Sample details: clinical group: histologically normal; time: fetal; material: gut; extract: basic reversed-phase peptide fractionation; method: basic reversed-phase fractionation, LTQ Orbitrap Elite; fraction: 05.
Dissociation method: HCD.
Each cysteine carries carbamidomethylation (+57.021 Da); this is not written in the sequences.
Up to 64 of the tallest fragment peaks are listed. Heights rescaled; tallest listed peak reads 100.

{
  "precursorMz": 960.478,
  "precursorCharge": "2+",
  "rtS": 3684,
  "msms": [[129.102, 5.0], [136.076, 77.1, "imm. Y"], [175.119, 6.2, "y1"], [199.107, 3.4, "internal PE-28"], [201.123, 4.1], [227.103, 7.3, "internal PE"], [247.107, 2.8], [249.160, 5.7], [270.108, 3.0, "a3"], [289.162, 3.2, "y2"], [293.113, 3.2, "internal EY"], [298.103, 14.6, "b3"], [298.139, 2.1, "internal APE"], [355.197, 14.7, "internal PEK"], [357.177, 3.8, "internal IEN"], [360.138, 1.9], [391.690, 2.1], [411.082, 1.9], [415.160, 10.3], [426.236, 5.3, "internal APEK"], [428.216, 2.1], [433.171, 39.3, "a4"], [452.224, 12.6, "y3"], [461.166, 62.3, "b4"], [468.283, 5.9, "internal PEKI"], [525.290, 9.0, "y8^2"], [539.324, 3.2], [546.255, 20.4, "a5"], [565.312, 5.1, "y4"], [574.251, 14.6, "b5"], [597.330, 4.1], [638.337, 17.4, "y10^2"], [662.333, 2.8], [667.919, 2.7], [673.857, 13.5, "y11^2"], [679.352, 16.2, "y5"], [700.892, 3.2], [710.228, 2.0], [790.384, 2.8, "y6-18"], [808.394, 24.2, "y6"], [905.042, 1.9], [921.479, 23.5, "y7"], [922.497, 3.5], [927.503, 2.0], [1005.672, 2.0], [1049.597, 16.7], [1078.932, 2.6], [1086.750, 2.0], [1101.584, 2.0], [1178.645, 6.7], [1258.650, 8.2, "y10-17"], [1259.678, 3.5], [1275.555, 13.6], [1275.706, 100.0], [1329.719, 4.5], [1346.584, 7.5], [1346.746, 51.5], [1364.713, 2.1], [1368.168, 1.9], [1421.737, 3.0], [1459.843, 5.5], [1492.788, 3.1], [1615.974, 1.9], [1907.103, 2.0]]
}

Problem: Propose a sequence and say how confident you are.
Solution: [Gln->pyro-Glu]-QGEYIAPEKIENIYNR
Assignment confidence: 99%